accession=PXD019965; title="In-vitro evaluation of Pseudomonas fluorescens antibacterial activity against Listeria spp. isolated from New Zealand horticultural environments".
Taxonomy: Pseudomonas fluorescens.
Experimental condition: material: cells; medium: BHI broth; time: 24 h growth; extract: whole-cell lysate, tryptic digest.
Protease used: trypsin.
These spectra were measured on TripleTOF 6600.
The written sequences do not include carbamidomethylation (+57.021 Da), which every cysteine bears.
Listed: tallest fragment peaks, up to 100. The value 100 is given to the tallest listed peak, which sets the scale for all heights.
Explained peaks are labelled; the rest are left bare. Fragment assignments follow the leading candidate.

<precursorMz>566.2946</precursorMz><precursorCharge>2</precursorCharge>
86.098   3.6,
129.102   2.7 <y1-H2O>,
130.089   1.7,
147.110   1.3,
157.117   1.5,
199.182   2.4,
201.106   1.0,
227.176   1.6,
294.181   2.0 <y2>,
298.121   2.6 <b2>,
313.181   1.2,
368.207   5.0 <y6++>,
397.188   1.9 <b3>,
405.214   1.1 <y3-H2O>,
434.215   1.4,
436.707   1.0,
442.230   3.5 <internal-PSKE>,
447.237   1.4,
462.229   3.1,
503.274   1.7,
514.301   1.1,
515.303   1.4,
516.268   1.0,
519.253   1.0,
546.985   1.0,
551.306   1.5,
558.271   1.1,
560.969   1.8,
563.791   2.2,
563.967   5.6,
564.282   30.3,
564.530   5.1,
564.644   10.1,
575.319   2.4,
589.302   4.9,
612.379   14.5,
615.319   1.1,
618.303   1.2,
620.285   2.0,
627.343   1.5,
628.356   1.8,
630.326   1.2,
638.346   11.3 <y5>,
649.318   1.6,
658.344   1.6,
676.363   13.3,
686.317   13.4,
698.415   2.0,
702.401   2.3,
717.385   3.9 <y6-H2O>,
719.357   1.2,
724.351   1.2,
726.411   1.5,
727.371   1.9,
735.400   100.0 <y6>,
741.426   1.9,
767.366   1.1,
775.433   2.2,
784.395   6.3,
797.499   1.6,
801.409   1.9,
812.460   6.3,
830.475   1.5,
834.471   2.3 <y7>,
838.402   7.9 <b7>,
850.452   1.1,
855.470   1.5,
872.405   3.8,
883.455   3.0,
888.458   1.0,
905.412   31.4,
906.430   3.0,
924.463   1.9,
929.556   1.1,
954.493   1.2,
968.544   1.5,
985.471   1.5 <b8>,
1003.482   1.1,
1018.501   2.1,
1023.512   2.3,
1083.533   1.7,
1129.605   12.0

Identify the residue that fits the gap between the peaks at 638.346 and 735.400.
Between the peaks lies a gap of 97.054, matching proline (P), for which the residue mass is 97.053.

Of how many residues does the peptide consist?
The peptide is 9 residues long.

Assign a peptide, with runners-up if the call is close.
* [Gln->pyro-Glu]-QWVPSKEFK: 0.95

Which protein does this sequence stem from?
Pyruvate dehydrogenase E1 component (SAMN04488487_2609, A0ABY1TB52), residues 808 to 816 (shared; other genes: 7).

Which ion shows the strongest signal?
m/z 735.400 is labelled y6, which refers to the last 6 residues (PSKEFK), charge 1+.